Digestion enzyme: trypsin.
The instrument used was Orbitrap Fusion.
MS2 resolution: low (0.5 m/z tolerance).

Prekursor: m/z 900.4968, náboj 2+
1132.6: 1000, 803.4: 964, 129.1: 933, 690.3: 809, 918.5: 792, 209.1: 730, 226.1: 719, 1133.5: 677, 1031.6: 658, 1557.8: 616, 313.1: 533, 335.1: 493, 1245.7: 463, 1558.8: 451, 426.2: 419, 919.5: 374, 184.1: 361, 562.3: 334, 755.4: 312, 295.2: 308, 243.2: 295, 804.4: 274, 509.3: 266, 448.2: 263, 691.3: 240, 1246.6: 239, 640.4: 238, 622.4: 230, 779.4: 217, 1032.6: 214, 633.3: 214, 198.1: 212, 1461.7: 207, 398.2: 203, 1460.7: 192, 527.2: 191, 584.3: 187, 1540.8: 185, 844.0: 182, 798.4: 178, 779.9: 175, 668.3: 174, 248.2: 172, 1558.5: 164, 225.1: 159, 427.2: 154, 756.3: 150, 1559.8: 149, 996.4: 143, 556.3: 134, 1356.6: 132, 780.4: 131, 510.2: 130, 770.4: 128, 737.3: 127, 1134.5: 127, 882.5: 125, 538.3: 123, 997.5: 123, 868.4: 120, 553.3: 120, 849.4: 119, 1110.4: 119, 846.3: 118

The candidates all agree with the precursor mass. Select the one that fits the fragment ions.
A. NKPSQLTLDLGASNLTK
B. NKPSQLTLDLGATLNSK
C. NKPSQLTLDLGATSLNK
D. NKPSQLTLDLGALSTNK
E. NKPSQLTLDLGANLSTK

Option E: NKPSQLTLDLGANLSTK. Matching b and y ions: 21 for A, 20 for B, 21 for C, 21 for D and 23 for E.

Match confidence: very high
Fragment matches:
| m/z | ion |
|---|---|
| 129.1 | y(1)-18 |
| 225.1 | b(2)-18 |
| 226.1 | b(2)-17 |
| 243.2 | b(2) |
| 248.2 | y(2) |
| 335.1 | y(3) |
| 427.2 | b(4) |
| 448.2 | y(4) |
| 527.2 | a(5) |
| 538.3 | b(5)-17 |
| 562.3 | y(5) |
| 584.3 | b(11)(2+) |
| 633.3 | y(6) |
| 640.4 | a(6) |
| 668.3 | b(6) |
| 690.3 | y(7) |
| 691.3 | y(7) 13C |
| 770.4 | y(15)-18(2+) |
| 779.4 | y(15)(2+) |
| 803.4 | y(8) |
| 804.4 | y(8) 13C |
| 844.0 | y(16)(2+) |
| 882.5 | b(8) |
| 918.5 | y(9) |
| 919.5 | y(9) 13C |
| 1031.6 | y(10) |
| 1032.6 | y(10) 13C |
| 1110.4 | b(10) |
| 1132.6 | y(11) |
| 1133.5 | y(11) 13C |
| 1245.7 | y(12) |
| 1246.6 | y(12) 13C |
| 1356.6 | y(13)-17 |
| 1460.7 | y(14) |
| 1461.7 | y(14) 13C |
| 1540.8 | y(15)-17 |
| 1557.8 | y(15) |